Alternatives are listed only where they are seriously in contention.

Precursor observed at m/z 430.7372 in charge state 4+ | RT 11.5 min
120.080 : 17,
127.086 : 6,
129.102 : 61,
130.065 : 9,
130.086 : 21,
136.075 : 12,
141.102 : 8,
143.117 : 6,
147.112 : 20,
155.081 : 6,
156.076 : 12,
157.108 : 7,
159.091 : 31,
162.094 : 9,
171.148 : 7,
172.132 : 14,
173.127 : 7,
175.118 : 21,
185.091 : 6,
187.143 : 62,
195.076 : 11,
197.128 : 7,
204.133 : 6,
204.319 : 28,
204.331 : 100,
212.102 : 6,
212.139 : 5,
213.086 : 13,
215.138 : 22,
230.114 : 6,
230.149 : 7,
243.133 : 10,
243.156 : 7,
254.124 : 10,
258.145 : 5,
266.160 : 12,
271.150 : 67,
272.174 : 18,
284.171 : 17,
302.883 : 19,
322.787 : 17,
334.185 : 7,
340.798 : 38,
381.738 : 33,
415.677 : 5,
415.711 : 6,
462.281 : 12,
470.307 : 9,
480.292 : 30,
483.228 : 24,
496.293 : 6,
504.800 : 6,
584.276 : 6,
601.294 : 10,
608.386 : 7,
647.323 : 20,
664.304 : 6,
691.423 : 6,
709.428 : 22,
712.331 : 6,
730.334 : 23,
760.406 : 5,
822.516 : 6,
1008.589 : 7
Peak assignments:
129.102,y1-H2O
130.086,y1-NH3
147.112,y1
159.091,imm. W
243.156,a2
254.124,b2-NH3
266.160,y2-H2O
271.150,b2
284.171,y2
334.185,internal PVH
462.281,y4-H2O
480.292,y4
483.228,b4
496.293,y8-NH3^2
504.800,y8^2
584.276,b5
608.386,y5
691.423,y6-H2O
709.428,y6
712.331,b6
822.516,y7
1008.589,y8
Peptide: RNPDTQWITKPVHK (secure, 99%)
Modifications: none
Chemical formula: C77H122N24O21
Monoisotopic mass: 1718.9216 Da
Share of listed intensity explained: 37%
Cleavages seen: 10 of 13
Source protein: Large ribosomal subunit protein eL15 (Rpl15, Q9CZM2)
Measured neutral mass: 1718.920 Da
Order not fixed by the main ion series: R1-N2, P3-D4, P11-V12

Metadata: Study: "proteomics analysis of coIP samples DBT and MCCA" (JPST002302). This one is from Mus musculus. The sample: treatment: anti-DBT antibody pull-down. Cleavage enzyme: trypsin. Data were collected with HCD fragmentation on Q Exactive.